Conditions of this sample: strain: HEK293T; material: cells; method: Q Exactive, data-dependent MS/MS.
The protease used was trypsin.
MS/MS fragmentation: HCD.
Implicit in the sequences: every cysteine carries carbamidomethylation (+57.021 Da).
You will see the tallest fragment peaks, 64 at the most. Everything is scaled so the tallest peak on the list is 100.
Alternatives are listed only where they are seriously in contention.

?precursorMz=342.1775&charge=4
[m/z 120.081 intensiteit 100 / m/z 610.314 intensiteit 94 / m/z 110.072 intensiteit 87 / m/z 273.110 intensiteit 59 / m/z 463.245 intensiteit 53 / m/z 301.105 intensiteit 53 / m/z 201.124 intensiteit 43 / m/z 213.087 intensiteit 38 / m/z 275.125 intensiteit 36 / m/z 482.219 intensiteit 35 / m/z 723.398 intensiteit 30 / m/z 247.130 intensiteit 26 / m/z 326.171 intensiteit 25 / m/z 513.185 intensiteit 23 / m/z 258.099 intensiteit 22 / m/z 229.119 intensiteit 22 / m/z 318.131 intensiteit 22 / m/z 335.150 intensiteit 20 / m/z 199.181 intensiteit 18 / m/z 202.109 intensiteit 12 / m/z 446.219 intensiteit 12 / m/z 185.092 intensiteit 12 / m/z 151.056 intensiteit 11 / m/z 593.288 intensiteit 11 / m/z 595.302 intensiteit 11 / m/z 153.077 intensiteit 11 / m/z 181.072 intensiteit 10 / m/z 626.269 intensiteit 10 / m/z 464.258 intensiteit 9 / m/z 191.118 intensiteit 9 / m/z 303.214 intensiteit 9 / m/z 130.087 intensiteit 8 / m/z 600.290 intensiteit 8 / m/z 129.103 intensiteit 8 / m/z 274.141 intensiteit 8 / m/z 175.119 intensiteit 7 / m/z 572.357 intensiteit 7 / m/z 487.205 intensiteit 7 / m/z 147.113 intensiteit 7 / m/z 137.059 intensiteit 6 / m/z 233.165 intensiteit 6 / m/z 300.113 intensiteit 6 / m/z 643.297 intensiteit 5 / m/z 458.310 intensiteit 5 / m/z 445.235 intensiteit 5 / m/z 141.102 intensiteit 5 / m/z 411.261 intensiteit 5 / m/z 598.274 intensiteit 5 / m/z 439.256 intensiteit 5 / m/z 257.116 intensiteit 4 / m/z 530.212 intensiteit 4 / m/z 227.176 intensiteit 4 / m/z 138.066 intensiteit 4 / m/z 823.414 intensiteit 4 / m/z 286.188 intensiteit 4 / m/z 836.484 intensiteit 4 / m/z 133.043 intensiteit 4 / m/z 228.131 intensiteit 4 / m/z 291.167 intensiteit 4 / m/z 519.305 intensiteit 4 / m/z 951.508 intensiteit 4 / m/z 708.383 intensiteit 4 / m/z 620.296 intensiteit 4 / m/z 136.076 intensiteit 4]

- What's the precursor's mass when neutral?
  1364.681 Da, obtained as 4 × (m/z − 1.00728).

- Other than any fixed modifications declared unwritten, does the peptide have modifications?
  Yes, record carbamylation on the N-terminus.

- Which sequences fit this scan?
  1. [+43.0058]-HHPDLIFCRK [0.99]

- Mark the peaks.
  110.072 -> H immonium | 120.081 -> F immonium | 129.103 -> y1-H2O | 130.087 -> y1-NH3 | 133.043 -> C(cam) immonium | 147.113 -> y1 | 153.077 -> a1 | 181.072 -> b1 | 185.092 -> internal-PD-CO | 199.181 -> internal-LI-CO | 201.124 -> internal-DL-CO | 213.087 -> internal-PD | 227.176 -> internal-LI | 229.119 -> internal-DL | 286.188 -> y2-NH3 | 303.214 -> y2 | 318.131 -> b2 | 326.171 -> internal-PDL | 439.256 -> internal-PDLI | 445.235 -> y3-H2O | 446.219 -> y3-NH3 | 463.245 -> y3 | 530.212 -> b4 | 593.288 -> y4-NH3 | 610.314 -> y4 | 643.297 -> b5 | 723.398 -> y5 | 836.484 -> y6 | 951.508 -> y7

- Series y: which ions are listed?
  y1, y2, y3, y4, y5, y6 and y7.

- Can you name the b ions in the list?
  b1, b2, b4 and b5.

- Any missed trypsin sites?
  The chain stayed uncut after R9, which makes 1.